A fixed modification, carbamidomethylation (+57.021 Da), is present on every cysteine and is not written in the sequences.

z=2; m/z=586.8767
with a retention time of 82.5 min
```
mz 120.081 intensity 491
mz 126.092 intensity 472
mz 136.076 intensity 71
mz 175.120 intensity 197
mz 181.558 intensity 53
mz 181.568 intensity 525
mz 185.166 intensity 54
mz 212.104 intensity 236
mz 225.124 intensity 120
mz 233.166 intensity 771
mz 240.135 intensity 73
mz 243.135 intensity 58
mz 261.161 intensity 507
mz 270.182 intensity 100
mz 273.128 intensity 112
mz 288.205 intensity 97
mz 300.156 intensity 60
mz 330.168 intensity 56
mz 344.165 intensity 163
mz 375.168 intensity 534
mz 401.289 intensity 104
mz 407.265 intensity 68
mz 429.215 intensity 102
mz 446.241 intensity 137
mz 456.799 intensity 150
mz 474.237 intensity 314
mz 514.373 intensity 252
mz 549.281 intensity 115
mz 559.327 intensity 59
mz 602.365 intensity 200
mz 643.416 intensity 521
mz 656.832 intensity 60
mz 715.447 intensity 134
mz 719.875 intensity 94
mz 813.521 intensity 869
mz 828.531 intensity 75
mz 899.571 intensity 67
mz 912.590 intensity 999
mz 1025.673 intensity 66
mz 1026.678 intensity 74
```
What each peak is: 175.120: y1 +R; 288.205: y2 +L; 401.289: y3 +I; 514.373: y4 +L; 643.416: y5 +E; 813.521: y6 +K[Acetyl]; 407.265: y6++; 912.590: y7 +V; 456.799: y7++; 1025.673: y8 +L; 261.161: b2 +FL; 233.166: a2; 225.124: internal EL-H2O; 243.135: internal EL; 270.182: internal VK[Acetyl]; 300.156: internal K[Acetyl]E; 120.081: imm F; 126.092: imm K(ac)-NH3; 1026.678: y8 M+1
Hits:
#1 FLVK[Acetyl]ELILR (99%)
Molecular formula: C57H97N13O13
Calculated monoisotopic mass: 1171.7329 Da
Explained intensity: 65%
Bond coverage: 8 of 8
Source protein: SWI5-dependent HO expression protein 4 (SHE4, P51534)
Protein positions: 167-175
Organism: Saccharomyces cerevisiae
Measured neutral mass: 1171.739 Da

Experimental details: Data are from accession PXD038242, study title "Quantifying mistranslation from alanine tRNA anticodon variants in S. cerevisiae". Organism of origin: Saccharomyces cerevisiae. Sample details: material: cells; medium: medium lacking leucine and uracil. Protein cleavage by trypsin. Run on Orbitrap Eclipse, fragmented with HCD.